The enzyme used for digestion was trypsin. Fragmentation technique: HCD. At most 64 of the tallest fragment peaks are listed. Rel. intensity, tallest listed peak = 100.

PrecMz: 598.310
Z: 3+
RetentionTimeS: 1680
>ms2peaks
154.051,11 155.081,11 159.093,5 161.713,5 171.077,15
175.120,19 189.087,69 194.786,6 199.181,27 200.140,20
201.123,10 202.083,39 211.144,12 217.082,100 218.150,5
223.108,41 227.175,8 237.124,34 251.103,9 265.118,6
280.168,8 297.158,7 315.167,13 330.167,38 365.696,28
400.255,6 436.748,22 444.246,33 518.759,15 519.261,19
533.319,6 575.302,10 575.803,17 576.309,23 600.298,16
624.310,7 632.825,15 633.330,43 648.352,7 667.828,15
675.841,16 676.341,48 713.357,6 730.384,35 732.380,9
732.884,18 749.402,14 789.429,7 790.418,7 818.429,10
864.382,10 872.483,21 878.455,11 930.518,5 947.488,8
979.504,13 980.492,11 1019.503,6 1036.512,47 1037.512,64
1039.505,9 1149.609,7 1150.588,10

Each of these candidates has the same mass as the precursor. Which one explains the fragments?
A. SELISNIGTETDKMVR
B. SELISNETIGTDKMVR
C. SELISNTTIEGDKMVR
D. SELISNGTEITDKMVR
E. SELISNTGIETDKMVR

A, peptide SELISNIGTETDKMVR.

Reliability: 0.99
Fragment matches:
  175.120 y1
  533.319 y4
  648.352 y5
  749.402 y6
  878.455 y7
  979.504 y8
  1036.512 y9
  518.759 y9++
  1149.609 y10
  575.302 y10++
  675.841 y12++
  732.380 y13++
  217.082 b2
  330.167 b3
  189.087 a2
  297.158 internal ISN-H2O
  315.167 internal ISN
  519.261 y9++ 13C